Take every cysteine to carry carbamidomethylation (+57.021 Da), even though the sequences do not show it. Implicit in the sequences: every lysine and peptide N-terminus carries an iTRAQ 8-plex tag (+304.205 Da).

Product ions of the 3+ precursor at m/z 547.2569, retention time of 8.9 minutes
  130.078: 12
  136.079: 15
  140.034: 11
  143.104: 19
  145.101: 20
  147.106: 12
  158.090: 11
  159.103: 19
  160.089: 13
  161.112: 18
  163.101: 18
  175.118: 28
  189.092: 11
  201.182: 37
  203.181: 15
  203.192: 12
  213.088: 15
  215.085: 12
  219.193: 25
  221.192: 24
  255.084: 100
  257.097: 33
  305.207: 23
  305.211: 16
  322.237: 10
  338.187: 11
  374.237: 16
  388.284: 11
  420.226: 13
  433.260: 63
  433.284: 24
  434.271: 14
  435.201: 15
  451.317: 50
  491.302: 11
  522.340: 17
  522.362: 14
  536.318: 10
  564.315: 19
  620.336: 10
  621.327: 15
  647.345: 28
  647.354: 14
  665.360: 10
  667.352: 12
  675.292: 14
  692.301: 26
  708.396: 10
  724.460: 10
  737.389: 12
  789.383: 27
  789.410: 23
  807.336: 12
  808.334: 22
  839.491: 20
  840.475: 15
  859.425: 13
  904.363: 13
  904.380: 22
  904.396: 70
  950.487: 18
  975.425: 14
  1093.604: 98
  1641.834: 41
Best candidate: QMTAPDQEMER
Posterior probability: 90%
Could also be: none in contention
Mods: only the fixed ones
Formula: C59[13C]7H110N19[15N]O24S2
Precursor error: -9.7 ppm
Backbone bonds with an ion: 7 of 10
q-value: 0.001
Protein's organism: Arachis hypogaea
Precursor neutral mass: 1638.749 Da
Labelled peaks: {"175.12": "y1", "647.35": "b3-H2O", "692.30": "y5", "904.38": "y7", "564.32": "b2", "305.21": "tag ion", "435.20": "y3", "975.43": "y8", "807.34": "y6", "158.09": "y1-NH3", "665.36": "b3", "536.32": "a2"}

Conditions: The sample comes from Arachis hypogaea. The sample: run type: fraction series; material: shell; extract: high-pH reversed-phase peptide fraction; itraq channels: mixed treatment conditions. Proteins were digested with trypsin. Source instrument: TripleTOF 5600.